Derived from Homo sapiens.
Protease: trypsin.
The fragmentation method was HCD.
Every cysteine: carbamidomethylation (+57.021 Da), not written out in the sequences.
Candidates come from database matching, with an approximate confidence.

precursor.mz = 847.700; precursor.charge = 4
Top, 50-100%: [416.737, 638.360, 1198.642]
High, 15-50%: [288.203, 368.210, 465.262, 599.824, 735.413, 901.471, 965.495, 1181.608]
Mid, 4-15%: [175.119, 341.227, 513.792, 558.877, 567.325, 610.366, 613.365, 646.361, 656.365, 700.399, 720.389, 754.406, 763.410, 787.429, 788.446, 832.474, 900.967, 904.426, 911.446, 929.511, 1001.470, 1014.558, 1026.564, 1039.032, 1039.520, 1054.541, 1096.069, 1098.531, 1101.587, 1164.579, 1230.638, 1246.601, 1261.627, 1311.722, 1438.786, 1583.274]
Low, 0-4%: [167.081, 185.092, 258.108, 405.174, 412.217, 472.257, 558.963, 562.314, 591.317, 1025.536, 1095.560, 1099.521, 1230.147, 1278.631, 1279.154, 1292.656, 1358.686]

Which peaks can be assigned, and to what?
  1198.642 y11
  638.360 b6
  416.737 b8^2
  599.824 y11^2
  368.210 b7^2
  288.203 y2
  901.471 y8
  465.262 b9^2
  1181.608 y21^2
  735.413 b7
  965.495 b18^2
  613.365 y5
  787.429 y7
  513.792 b10^2
  929.511 b9
  700.399 y6
  832.474 b8
  567.325 b5
  1014.558 y9
  1101.587 y10
  1096.069 b20^2 isotope
  341.227 b3
  175.119 y1
  763.410 b15^2
  1039.032 b19^2
  754.406 b15-H2O^2
  900.967 b17^2
  1026.564 b10
  646.361 b13^2
  1311.722 y12
  656.365 y12^2
  1438.786 b14
  610.366 a6
  1292.656 b24-NH3^2
  591.317 y11-NH3^2
  412.217 PSLN internal
  1095.560 b20^2
  405.174 FQE internal
  185.092 PS internal
  167.081 PS-H2O internal
  562.314 b11^2
  258.108 QE internal

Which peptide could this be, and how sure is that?
ALRPEAPPPPPPAFSFQEFLPSLNSSPLDIR
How sure: 99%
Other contenders: none